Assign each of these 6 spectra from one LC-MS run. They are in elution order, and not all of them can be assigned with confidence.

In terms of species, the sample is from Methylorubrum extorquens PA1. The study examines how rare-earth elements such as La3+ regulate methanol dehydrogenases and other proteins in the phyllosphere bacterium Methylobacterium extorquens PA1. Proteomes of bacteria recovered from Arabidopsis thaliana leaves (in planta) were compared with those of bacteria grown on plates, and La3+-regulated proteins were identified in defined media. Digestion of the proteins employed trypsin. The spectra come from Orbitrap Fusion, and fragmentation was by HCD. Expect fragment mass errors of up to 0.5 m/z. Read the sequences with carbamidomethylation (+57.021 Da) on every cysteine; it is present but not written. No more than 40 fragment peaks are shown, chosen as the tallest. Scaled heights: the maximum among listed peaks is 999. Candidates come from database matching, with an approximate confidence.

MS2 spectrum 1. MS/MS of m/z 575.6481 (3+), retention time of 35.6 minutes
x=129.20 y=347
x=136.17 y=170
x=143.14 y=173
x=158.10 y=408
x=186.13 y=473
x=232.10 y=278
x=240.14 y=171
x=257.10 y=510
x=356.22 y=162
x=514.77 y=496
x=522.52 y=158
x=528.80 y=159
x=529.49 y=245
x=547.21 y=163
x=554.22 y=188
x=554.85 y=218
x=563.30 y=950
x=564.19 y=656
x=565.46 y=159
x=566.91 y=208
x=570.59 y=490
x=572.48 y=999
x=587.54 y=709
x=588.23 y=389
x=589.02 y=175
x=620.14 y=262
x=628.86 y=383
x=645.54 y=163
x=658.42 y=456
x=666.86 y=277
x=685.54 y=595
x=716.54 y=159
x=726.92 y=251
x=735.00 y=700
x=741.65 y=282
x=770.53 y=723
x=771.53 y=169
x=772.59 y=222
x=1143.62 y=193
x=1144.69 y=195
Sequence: NAAVLIN[+0.9840]NQKEPVGTR
ID confidence: 0.80
Other candidates: NAAVLINN[+0.9840]QKEPVGTR [0.15]
Explained peaks for the leading candidate: a2 158.10 | b2 186.13 | b3-NH3 240.14 | b3 257.10 | b4 356.22 | y9^2+ 514.77 | y5 529.49 | b6-NH3 565.46 | y10^2+ 572.48 | y11-H2O^2+ 620.14 | y11^2+ 628.86 | y6 658.42 | y12^2+ 685.54 | b14-H2O^2+ 716.54 | y13^2+ 735.00 | y14^2+ 770.53 | y10 1143.62

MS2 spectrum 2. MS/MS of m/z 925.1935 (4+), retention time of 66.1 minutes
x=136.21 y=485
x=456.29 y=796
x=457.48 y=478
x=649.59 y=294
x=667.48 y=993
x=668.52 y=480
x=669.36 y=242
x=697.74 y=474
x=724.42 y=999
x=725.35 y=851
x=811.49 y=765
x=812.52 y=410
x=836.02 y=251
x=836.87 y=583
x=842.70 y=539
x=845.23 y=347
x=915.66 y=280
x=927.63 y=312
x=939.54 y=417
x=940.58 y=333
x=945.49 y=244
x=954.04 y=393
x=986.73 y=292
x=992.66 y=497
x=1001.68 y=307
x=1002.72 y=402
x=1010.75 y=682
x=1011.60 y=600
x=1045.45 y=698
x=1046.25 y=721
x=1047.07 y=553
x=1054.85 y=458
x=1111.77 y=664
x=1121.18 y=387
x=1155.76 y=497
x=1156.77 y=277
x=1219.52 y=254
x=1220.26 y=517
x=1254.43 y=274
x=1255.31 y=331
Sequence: FDRVYGQQQVMAHQMSISMAQSYAQSGPNPALR via the M+1 peak
ID confidence: 0.80
Explained peaks: immonium Y 136.21 | y4 456.29 | y6 667.48 | y6 M+1 668.52 | y7 724.42 | y8 811.49 | y8 M+1 812.52 | b14-H2O^2+ or b22-H2O^3+ 836.02 | b14^2+ 845.23 | y9 939.54 | b16^2+ 954.04 | b17-H2O^2+ 1001.68 | b17^2+ or y10 1010.75 | b21^2+ 1219.52 | b22-NH3^2+ 1254.43

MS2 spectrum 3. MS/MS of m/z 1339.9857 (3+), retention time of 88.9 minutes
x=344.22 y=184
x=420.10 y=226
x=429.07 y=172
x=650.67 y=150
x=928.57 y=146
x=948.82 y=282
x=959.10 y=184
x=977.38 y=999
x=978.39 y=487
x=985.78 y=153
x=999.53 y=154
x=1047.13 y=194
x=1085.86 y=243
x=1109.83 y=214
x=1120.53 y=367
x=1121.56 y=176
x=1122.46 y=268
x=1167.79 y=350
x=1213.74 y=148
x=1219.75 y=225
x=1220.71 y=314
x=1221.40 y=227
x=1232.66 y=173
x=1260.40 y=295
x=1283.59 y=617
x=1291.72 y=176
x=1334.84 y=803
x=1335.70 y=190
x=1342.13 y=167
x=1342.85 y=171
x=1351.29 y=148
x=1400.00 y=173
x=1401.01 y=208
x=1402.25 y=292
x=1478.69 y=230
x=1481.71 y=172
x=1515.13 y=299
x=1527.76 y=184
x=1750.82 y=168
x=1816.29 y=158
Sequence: VAANYGGNDEAANAFKAETGIPVFKFDVGDLASCEAGIK via the M+1 peak
ID confidence: 0.55
Explained peaks: y17^2+ 928.57 | b29^3+ 985.78 | y11 1120.53 | y11 M+1 1121.56 | b23-H2O^2+ 1122.46 | b34^3+ 1167.79 | y12 1219.75 | y35^3+ 1221.40 | y13 1334.84 | y13 M+1 1335.70 | b26^2+ or y25-NH3^2+ 1342.13 | b27^2+ 1400.00 | y28^2+ 1478.69 | y14 1481.71 | b34^2+ 1750.82

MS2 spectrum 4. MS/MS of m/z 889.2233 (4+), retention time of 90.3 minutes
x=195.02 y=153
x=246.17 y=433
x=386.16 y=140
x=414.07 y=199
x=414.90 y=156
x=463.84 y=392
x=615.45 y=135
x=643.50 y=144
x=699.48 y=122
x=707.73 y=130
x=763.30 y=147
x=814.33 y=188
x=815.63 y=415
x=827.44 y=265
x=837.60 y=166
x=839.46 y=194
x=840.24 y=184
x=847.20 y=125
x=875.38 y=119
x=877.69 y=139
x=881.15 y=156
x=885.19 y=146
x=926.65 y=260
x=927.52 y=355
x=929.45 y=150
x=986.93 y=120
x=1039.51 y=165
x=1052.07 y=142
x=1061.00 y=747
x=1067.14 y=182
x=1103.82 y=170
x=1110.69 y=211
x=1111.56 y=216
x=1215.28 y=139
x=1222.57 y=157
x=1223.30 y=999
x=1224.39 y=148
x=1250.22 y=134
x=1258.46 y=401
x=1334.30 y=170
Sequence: HGFTSLLAVIAPNLPCKPN[+0.9840]TLMFNKVTINDAR
ID confidence: 0.45
Other candidates: HGFTSLLAVIAPNLPCKPNTLMFN[+0.9840]KVTINDAR [0.10]; HGFTSLLAVIAPN[+0.9840]LPCKPNTLMFNKVTINDAR [0.10]; HGFTSLLAVIAPNLPCKPNTLMFNKVTIN[+0.9840]DAR [0.10]
Explained peaks for the leading candidate: b2 195.02 | y2 246.17 | b9^2+ 463.84 | b6 643.50 | y18^3+ 707.73 | y21^3+ 815.63 | b8 827.44 | b16-H2O^2+ 837.60 | y22^3+ 839.46 | b9 926.65 | b10 1039.51 | y18^2+ 1061.00 | b20^2+ 1067.14 | b30^3+ 1103.82 | b11 1110.69 | y21^2+ 1222.57 | y22^2+ 1258.46

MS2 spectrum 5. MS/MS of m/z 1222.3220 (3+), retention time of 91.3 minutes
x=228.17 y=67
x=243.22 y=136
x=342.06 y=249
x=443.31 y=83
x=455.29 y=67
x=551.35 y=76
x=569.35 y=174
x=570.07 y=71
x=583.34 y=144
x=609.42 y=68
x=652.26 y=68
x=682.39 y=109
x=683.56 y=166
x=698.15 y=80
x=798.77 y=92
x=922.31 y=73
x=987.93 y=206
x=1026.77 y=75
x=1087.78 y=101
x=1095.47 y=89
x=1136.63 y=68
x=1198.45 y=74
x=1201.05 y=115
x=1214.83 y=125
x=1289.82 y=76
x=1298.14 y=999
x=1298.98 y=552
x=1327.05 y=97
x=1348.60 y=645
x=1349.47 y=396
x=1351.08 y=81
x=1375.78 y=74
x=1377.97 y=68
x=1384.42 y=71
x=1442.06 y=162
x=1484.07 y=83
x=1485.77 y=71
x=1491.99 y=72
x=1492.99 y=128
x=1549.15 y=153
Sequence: IEVVQLTSVTPPPEVRPAFIDVNAAQQYAQQVR via the M+1 peak
ID confidence: 0.45
Other candidates: IEVVQLTSVTPPPEVRPAFIDVN[+0.9840]AAQQYAQQVR [0.15]; IEVVQLTSVTPPPEVRPAFIDVNAAQ[+0.9840]QYAQQVR [0.05]; IEVVQLTSVTPPPEVRPAFIDVNAAQQ[+0.9840]YAQQVR [0.05]
Explained peaks for the leading candidate: b2 243.22 | b3 342.06 | b5-H2O 551.35 | b5 569.35 | y5-H2O 583.34 | b6 682.39 | b17^2+ 922.31 | y19^2+ or b20^2+ 1087.78 | y21^2+ 1201.05 | y23^2+ 1298.14 | y24^2+ 1348.60 | y12 1375.78 | b26-H2O^2+ 1377.97 | b27-H2O^2+ 1442.06 | y27^2+ 1491.99

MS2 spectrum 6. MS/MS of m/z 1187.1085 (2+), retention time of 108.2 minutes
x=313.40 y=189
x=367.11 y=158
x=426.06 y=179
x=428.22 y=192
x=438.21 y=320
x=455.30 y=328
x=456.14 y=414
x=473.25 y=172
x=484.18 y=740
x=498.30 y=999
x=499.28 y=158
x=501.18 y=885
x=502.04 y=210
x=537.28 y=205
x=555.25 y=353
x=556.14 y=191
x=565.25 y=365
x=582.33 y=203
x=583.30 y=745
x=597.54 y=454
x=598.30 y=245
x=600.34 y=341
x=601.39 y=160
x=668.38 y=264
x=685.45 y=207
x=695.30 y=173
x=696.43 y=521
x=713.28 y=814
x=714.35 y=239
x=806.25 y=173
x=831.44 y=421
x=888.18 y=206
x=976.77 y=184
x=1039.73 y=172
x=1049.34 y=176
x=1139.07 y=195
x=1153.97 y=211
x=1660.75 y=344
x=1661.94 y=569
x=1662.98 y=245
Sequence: N[+0.9840]GDNVVLPGTAATWYTDVPLLR
ID confidence: 0.65
Other candidates: NGDN[+0.9840]VVLPGTAATWYTDVPLLR [0.15]
Explained peaks for the leading candidate: a5 473.25 | b5-NH3 484.18 | y4 498.30 | y4 M+1 499.28 | b5 501.18 | b5 M+1 502.04 | b6-H2O 582.33 | b6-NH3 583.30 | y5 597.54 | b6 600.34 | b6 M+1 601.39 | a7 685.45 | b7-H2O or y6-NH3 695.30 | b7-NH3 696.43 | b7 713.28 | b7 M+1 714.35 | y8 976.77 | b11 1039.73 | y15 1660.75 | b16 1661.94 | b16 M+1 1662.98